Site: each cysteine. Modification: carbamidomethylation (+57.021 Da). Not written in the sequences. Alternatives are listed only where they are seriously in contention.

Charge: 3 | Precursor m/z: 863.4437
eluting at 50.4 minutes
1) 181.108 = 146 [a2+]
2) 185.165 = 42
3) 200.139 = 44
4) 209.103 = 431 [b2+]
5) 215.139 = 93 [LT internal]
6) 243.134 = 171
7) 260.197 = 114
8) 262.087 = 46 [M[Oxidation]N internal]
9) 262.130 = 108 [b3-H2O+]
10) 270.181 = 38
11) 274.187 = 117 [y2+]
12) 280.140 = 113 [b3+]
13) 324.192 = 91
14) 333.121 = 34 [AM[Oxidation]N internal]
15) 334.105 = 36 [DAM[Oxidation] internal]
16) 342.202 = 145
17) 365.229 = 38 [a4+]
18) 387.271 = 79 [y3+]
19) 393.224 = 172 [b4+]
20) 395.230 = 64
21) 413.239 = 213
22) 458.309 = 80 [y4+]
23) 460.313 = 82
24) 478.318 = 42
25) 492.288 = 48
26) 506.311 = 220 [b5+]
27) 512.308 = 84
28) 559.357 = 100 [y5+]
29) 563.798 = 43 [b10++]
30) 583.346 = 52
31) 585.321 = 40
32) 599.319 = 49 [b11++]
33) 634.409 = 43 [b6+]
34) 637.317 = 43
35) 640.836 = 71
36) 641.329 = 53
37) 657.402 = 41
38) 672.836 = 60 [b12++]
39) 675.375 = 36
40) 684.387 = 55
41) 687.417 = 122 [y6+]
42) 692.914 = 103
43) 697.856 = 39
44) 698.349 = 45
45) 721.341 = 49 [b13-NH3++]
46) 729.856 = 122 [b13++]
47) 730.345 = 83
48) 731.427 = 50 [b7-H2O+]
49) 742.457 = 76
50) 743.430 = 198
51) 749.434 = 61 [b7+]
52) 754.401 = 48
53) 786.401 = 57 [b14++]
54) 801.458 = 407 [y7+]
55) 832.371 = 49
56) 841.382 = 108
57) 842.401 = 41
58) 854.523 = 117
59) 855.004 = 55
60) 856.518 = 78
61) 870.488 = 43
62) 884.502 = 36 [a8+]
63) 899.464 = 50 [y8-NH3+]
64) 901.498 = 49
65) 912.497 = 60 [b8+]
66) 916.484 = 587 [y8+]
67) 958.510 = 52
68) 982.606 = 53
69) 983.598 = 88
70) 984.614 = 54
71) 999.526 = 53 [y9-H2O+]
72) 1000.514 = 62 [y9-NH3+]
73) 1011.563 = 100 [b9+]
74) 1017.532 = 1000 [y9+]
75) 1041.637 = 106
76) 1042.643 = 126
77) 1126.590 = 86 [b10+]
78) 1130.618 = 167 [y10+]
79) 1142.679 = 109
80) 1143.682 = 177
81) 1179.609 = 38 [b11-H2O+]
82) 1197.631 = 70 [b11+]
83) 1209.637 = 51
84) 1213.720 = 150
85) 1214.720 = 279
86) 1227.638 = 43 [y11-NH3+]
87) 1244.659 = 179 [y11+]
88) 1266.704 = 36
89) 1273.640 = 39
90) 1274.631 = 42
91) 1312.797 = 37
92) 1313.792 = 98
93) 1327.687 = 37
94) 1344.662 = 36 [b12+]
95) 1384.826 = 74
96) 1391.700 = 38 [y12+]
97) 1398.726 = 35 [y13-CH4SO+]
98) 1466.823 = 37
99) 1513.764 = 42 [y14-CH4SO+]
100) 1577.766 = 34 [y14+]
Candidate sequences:
- HAALLKDYVDAM[Oxidation]NLTDNQTAIVR (confidence 0.99)
PTMs: oxidation on M12; Chemical formula: C111H182N32O37S; Precursor error: +1.1 ppm; Matched intensity: 56%; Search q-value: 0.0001; Precursor neutral mass: 2587.309 Da; Stretches of unproven order: H1-A2, V22-R23
Apparently also in the isolation window: ELVAVATGKLPADTVIK (2+), giving b2+ (243.13) | y2+ (260.20) | b3+ (342.20) | b4+ (413.24) | y4+ (460.31) | b5+ (512.31) | b6+ (583.35) | y7+ (743.43) | y8+ (856.52) | y9+ (984.61) | y10+ (1041.64) | y11+ (1142.68) | y12+ (1213.72)

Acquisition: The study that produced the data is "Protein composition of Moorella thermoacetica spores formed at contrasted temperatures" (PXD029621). Derived from Moorella thermoacetica ATCC 39073. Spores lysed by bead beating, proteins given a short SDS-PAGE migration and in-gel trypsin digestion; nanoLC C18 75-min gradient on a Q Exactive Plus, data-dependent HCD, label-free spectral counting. Sample details: strain: ATCC 39073; material: spores; treatment: sporulation at 55 °C; medium: meat liver agar; extract: total spore protein extract. Cleavage enzyme: trypsin. The mass spectrometer used was Exactive Plus, with HCD as the fragmentation method.